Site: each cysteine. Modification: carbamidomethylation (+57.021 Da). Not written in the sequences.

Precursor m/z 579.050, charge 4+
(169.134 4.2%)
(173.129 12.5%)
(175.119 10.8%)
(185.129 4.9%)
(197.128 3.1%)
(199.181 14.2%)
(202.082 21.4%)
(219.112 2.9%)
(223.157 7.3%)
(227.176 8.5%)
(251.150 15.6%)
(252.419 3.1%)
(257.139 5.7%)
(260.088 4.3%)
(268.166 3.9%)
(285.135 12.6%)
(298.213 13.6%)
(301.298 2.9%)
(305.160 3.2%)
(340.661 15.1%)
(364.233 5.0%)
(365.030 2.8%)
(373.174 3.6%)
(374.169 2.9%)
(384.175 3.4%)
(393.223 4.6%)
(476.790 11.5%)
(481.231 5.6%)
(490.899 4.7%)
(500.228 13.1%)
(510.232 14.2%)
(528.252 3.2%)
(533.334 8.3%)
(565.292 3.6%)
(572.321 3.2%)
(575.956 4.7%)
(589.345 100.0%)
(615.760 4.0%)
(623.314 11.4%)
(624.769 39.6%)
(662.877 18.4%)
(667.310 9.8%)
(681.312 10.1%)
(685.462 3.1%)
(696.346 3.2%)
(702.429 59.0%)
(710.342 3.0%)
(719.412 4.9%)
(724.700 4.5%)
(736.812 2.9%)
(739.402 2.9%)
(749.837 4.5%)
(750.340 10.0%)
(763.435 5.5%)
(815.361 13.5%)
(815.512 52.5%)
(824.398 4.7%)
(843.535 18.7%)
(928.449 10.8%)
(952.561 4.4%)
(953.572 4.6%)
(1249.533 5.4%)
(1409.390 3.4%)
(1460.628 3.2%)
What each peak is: 589.345 is y5, 702.429 is y6, 815.512 is y7, 624.769 is b11^2, 662.877 is y12^2, 251.150 is int(LH), 199.181 is int(IL-CO), 500.228 is b13^3, 285.135 is b2, 476.790 is y8^2, 175.119 is y1, 681.312 is b12^2, 227.176 is int(IL), 533.334 is y9^2, 223.157 is int(LH-CO), 257.139 is a2, 364.233 is int(LHI), 719.412 is y13^2, 393.223 is y3, 953.572 is y8+i, 749.837 is b13^2, 952.561 is y8, 260.088 is int(SGD), 169.134 is int(PV-CO), 615.760 is b11-H2O^2, 268.166 is int(PVA), 373.174 is int(ISGD), 528.252 is b4, 572.321 is y5-NH3, 305.160 is y2-NH3, 197.128 is int(PV), 219.112 is int(AF)
Best candidate: HFKN[Deamidated]CTSISGDLHILPVAFR, 99%
Modified residues: deamidation on N4
Elemental formula: C104H161N29O29S
Intensity explained: 66%
Bond coverage: 11 of 19
Protein's organism: Homo sapiens
Measured neutral mass: 2312.171 Da
Order taken from the database: H1-F2, K3-N4, C5-S7, S9-D11, P16-V17, A18-F19

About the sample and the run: Source species: Homo sapiens. Experimental condition: material: cells; genotype: EGFR S1039A; extract: EGFR immunoprecipitate; method: AP-MS, Q Exactive. Enzymatic digestion was performed using trypsin. Which fragmentation method? HCD.